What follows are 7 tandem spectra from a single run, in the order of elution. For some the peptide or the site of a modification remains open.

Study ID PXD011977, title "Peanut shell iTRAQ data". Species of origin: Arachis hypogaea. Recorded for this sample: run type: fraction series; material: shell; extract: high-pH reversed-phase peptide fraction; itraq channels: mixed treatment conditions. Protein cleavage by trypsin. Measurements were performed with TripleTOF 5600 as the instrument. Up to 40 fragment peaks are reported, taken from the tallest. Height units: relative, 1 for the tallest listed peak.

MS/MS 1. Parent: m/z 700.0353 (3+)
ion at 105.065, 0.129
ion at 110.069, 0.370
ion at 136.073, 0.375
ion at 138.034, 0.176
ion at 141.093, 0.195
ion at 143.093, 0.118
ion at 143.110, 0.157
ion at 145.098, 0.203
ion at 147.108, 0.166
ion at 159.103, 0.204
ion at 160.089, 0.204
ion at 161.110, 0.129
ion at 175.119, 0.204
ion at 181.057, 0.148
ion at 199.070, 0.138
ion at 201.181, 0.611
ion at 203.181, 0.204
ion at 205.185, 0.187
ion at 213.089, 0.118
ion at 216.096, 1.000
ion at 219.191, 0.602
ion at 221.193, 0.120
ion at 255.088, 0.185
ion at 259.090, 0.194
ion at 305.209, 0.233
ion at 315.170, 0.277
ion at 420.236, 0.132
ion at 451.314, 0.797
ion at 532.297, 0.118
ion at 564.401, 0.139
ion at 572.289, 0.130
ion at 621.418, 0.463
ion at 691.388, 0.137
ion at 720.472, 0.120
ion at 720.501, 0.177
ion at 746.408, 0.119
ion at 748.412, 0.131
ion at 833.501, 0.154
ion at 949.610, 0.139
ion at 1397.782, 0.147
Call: SQVFSTAADNQTQVGIK[iTRAQ8plex] - 0.90
Chemical formula: C83[13C]7H148N25[15N]O31 | Error: -8.0 ppm | Bonds covered: 7 of 16
Peak annotations:
m/z 199.07: b2-NH3
m/z 216.10: b2
m/z 315.17: b3
m/z 451.31: y1
m/z 564.40: y2
m/z 621.42: y3
m/z 720.50: y4
m/z 949.61: y6

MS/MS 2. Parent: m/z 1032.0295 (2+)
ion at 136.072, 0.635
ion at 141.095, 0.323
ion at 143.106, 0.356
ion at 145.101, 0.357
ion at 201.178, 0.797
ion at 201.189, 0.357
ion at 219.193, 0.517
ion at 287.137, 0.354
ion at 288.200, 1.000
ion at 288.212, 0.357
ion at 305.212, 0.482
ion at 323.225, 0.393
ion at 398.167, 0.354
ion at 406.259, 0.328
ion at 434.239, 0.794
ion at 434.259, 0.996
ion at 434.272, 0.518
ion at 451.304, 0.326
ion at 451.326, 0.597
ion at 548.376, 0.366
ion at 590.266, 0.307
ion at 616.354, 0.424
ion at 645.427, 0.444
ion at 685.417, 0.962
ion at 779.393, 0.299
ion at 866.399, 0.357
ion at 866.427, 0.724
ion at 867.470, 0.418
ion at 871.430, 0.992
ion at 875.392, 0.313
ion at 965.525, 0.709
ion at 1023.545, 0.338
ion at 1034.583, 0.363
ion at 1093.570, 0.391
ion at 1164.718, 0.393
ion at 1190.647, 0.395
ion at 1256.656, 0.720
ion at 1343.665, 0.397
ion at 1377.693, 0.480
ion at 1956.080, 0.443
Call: unidentified

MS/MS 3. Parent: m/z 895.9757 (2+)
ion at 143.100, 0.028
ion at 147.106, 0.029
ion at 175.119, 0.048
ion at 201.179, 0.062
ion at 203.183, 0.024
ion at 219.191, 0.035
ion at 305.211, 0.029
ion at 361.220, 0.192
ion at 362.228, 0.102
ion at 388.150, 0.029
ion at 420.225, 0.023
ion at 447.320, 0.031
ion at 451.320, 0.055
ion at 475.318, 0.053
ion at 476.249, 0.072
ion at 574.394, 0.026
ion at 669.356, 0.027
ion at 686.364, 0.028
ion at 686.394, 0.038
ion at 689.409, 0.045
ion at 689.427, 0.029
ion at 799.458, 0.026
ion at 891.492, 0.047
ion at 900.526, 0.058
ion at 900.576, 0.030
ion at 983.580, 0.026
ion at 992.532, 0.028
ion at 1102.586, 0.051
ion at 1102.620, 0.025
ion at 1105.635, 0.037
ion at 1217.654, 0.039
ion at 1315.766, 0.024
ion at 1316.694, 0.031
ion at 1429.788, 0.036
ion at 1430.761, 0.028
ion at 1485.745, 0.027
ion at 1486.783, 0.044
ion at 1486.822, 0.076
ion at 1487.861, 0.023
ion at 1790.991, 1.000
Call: [iTRAQ8plex]-GLVDSDTLPLN[Deamidated]VSR - 0.99
Chemical formula: C70[13C]7H131N20[15N]O27 | Error: -20.1 ppm | Bonds covered: 10 of 13
Peak annotations:
m/z 175.12: y1
m/z 361.22: y3
m/z 362.23: b1
m/z 447.32: a2
m/z 475.32: b2
m/z 476.25: y4
m/z 574.39: b3
m/z 669.36: y6-NH3
m/z 686.39: y6
m/z 689.41: b4
m/z 799.46: y7
m/z 891.49: b6
m/z 900.53: y8
m/z 992.53: b7
m/z 1102.59: y10
m/z 1315.77: b10
m/z 1316.69: y12
m/z 1429.79: y13
m/z 1430.76: b11
m/z 1790.99: precursor

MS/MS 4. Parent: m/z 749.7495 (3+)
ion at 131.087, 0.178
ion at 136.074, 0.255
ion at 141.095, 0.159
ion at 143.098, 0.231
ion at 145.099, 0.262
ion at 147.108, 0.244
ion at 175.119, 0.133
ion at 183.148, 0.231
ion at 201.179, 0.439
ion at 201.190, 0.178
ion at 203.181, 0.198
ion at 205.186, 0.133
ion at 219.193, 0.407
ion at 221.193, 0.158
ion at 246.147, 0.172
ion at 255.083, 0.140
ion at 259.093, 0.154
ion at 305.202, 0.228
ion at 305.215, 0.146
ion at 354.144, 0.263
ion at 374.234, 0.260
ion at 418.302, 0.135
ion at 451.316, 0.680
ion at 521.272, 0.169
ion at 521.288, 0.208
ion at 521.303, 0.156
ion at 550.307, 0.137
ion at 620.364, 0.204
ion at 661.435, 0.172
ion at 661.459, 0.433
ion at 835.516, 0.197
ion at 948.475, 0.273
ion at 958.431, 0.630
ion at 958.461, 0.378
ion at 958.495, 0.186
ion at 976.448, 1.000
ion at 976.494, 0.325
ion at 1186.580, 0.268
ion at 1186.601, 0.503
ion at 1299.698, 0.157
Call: [iTRAQ8plex]-SEVDN[Ammonia-loss]GSPIIISSPLK[iTRAQ8plex] - 0.70; none of these - 0.30
Peak annotations:
m/z 451.32: y1
m/z 521.29: b2
m/z 620.36: b3
m/z 661.46: y3
m/z 835.52: y5
m/z 958.43: b7-H2O
m/z 976.45: b7
m/z 1186.58: b9
m/z 1299.70: b10

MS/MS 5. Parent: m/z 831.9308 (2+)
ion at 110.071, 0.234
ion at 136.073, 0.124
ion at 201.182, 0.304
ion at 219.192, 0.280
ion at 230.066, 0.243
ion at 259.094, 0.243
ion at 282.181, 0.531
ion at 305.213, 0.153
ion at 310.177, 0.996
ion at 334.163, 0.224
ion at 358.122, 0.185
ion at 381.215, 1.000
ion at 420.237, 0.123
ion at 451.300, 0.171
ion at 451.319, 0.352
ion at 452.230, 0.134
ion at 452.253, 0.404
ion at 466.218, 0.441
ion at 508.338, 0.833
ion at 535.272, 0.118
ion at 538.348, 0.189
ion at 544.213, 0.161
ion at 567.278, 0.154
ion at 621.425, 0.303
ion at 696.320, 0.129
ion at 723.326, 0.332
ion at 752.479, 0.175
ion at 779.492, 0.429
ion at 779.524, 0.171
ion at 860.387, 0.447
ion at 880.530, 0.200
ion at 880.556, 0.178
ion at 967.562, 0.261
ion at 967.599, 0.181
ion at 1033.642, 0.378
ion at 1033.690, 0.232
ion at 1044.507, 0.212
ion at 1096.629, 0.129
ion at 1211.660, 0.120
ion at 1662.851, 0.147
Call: [iTRAQ8plex]-M[Oxidation]N[Deamidated]EGVC[Carbamidomethyl]ISK[iTRAQ8plex] - 0.65; none of these - 0.35
Peak annotations:
m/z 305.21: whole tag
m/z 451.32: y1
m/z 452.25: b1
m/z 538.35: y2
m/z 567.28: b2
m/z 696.32: b3
m/z 967.56: y6

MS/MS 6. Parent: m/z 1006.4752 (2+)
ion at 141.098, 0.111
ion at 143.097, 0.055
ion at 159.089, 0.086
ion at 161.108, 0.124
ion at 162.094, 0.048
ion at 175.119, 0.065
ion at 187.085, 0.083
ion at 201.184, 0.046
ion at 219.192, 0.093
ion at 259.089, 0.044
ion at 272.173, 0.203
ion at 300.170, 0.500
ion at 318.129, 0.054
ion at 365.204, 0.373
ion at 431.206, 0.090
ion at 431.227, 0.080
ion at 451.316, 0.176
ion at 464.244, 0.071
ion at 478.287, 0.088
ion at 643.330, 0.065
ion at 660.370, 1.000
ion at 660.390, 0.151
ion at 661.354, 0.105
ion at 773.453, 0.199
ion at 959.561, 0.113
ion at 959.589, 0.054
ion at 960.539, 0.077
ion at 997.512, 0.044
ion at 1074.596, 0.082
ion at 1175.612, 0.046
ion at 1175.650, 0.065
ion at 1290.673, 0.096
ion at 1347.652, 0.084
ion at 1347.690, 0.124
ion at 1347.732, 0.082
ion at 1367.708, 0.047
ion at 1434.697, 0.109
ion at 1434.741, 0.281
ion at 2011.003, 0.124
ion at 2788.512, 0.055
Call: IWMFSGDTDSVIPVTSTR - 0.50; IWMFSGDTDSVLPVTSTR - 0.50
Peak annotations (first sequence):
m/z 175.12: y1
m/z 272.17: a2
m/z 300.17: b2
m/z 318.13: internal WM
m/z 431.21: b3
m/z 464.24: y4
m/z 643.33: y6-NH3
m/z 660.37: y6
m/z 773.45: y7
m/z 959.56: y9
m/z 1074.60: y10
m/z 1175.61: y11
m/z 1290.67: y12
m/z 1347.69: y13
m/z 1434.70: y14

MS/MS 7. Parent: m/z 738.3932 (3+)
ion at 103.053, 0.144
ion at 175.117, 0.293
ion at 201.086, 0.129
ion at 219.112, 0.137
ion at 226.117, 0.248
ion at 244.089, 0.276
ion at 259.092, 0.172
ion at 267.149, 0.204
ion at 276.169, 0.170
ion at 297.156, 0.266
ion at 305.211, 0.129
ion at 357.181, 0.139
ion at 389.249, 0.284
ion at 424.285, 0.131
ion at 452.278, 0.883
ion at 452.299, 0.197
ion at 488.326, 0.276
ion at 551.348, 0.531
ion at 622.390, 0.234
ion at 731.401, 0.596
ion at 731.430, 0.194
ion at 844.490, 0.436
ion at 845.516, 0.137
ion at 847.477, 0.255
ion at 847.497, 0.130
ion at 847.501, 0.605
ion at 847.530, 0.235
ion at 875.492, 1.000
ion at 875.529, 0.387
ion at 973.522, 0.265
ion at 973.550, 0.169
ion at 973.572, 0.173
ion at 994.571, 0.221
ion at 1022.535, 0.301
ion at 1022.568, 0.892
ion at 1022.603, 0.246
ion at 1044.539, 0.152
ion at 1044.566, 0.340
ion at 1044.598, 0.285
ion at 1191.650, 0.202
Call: [iTRAQ8plex]-FVAD[Dehydrated]GVFFAELNEVLTR - 0.85; none of these - 0.15
Chemical formula: C97[13C]7H157N24[15N]O28 | Error: -11.6 ppm | Bonds covered: 13 of 16
Peak annotations:
m/z 175.12: y1
m/z 201.09: internal AE
m/z 219.11: internal FA
m/z 276.17: y2
m/z 305.21: whole tag
m/z 389.25: y3
m/z 424.29: a1
m/z 452.28: b1
m/z 488.33: y4
m/z 551.35: b2
m/z 622.39: b3
m/z 731.40: y6
m/z 844.49: y7
m/z 847.50: a6
m/z 875.49: b6
m/z 973.52: y8
m/z 994.57: a7
m/z 1022.57: b7
m/z 1044.57: y9
m/z 1191.65: y10